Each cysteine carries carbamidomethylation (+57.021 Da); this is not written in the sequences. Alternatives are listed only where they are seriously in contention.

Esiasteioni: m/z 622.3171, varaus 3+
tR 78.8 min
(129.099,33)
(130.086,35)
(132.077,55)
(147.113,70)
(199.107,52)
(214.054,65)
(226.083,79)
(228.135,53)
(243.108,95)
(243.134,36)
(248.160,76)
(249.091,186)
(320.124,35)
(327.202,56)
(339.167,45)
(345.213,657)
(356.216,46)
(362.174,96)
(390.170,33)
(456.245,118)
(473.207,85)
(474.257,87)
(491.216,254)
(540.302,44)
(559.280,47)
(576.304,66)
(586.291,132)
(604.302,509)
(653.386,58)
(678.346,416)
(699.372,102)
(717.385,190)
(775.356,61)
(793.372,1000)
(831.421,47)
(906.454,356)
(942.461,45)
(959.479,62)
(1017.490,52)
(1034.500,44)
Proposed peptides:
* TM[+15.9949]LELLNQLDGFEPTK, probability 99%
Molecular formula: C82H133N19O28S
Calculated monoisotopic mass: 1863.9288 Da
Error: +0.4 ppm
Bond coverage: 13 of 15
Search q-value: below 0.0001
Protein match: 26S proteasome regulatory subunit 8 homolog (SMACR_04125, A0A8S8ZHT0)
Residues: 255-270
Marked peaks:
130.086 y1-17
147.113 y1
199.107 int PT
228.135 int LN
243.108 int NQ
243.134 int LE
248.160 y2
249.091 b2
320.124 int DGF
327.202 y3-18
345.213 y3
356.216 int LEL
362.174 b3
390.170 int M[+15.9949]LE
456.245 y4-18
473.207 b4-18
474.257 y4
491.216 b4
540.302 b5-64
576.304 a5
586.291 b5-18
604.302 b5
653.386 b6-64
678.346 y6
699.372 b6-18
717.385 b6
775.356 y7-18
793.372 y7
831.421 b7
906.454 y8
942.461 b8-17
959.479 b8
1017.490 y9-17

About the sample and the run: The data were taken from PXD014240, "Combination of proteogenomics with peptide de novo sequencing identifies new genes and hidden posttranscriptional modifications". Derived from Sordaria macrospora. Sample conditions: strain: R19027 (wild type); genotype: wild type; genome: PRJNA391581; material: mycelium; time: 7 days; medium: BMM liquid medium; method: trypsin digestion, pH 8. Digestion: trypsin.